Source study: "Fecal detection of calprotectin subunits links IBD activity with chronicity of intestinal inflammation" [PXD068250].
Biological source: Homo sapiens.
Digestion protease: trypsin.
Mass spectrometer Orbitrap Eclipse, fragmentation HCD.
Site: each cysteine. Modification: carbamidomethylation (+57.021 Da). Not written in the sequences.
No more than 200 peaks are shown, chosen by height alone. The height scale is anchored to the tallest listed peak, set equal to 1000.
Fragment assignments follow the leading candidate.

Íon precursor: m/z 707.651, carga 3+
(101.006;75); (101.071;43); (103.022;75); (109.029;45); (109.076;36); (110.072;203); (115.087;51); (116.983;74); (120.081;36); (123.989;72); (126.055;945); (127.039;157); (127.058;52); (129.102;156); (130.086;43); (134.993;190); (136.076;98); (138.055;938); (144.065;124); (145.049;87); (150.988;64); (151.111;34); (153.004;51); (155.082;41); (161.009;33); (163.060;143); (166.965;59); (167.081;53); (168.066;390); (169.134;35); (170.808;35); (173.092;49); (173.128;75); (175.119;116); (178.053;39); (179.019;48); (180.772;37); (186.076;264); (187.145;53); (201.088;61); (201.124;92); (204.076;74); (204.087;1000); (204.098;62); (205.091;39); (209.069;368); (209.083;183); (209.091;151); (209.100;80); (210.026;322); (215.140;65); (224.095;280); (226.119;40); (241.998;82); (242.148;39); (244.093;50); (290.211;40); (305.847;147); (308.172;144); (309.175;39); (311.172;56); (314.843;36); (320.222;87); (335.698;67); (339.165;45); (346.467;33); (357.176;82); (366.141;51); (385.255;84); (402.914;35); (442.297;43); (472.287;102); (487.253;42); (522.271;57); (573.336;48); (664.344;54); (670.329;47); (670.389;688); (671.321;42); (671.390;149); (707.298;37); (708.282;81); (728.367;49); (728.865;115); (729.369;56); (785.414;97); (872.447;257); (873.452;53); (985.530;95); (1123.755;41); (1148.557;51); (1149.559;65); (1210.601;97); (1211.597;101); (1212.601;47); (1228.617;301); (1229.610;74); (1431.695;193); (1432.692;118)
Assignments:
* 175.12 = y1 +R
* 385.26 = y3 +PL
* 472.29 = y4 +S
* 573.34 = y5 +T
* 670.39 = y6 +P
* 335.70 = y6++
* 785.41 = y7 +D
* 872.45 = y8 +S
* 985.53 = y9 +I
* 244.09 = b2 +EN
* 357.18 = b3 +I
* 339.17 = b3-H2O
* 138.06 = oxonium HexNAc fragment
* 144.07 = oxonium HexNAc fragment
* 168.07 = oxonium HexNAc-2H2O
* 186.08 = oxonium HexNAc-H2O
* 204.09 = oxonium HexNAc
* 366.14 = oxonium HexHexNAc
* 1228.62 = Y0
* 1431.70 = Y1
* 173.13 = IS-CO internal
* 201.12 = IS internal
* 205.09 = oxonium HexNAc isotope
* 671.39 = y6 isotope
* 873.45 = y8 isotope
* 1229.61 = Y0 isotope
* 1432.69 = Y1 isotope
Interpretation: EN(HexNAc2Hex3)ISDPTSPLR
ID confidence: 0.90
Elemental formula: C85H141N17O45
Calculated monoisotopic mass: 2119.9267 Da
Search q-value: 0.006
From protein: Immunoglobulin J chain (JCHAIN, P01591)
Location: 70-80
Neutral mass: 2119.931 Da
Stretches of unproven order: E1-N2, P9-L10